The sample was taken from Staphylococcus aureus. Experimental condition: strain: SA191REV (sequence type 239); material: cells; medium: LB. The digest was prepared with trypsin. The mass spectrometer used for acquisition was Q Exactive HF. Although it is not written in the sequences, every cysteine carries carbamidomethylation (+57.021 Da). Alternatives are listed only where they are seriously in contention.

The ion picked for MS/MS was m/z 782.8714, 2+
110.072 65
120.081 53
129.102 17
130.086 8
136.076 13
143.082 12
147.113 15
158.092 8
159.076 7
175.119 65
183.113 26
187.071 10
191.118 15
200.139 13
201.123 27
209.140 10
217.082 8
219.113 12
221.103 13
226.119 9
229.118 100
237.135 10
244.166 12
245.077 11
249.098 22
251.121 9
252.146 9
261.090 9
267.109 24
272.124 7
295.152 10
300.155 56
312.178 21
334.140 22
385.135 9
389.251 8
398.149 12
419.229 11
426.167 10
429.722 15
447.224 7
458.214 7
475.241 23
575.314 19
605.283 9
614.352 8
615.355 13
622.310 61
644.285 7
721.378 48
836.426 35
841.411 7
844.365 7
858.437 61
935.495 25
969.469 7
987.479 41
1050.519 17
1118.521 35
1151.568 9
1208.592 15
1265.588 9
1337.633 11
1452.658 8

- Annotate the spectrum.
  175.119,y1 +R
312.178,y2 +H
475.241,y3 +Y
622.310,y4 +F
721.378,y5 +V
858.437,y6 +H
429.722,y6^2
987.479,y7 +E
1118.521,y8 +M
1265.588,y9 +F
229.118,b2 +ID
300.155,b3 +A
447.224,b4 +F
844.365,b7 +MEH
158.092,y1-17
295.152,y2-17
458.214,y3-17
605.283,y4-17
841.411,y6-17
969.469,y7-18
201.123,a2
419.229,a4
159.076,int(DA-28)
187.071,int(DA)
191.118,int(AF-28)
209.140,int(HV-28)
219.113,int(AF)
237.135,int(HV)
249.098,int(EH-18)
261.090,int(ME)
267.109,int(EH)
334.140,int(DAF)
398.149,int(MEH)
110.072,immonium H
120.081,immonium F
136.076,immonium Y

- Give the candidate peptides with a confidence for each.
  1) IDAFMEHVFYHR (prob. 99%)
Looks chimeric with: IDEGTDVNFGELTR/2 at m/z 783.37, with y3 389.251, y5 575.314, y7 836.426, y8 935.495, y9 1050.519, y10 1151.568, y11 1208.592, y12 1337.633, y13 1452.658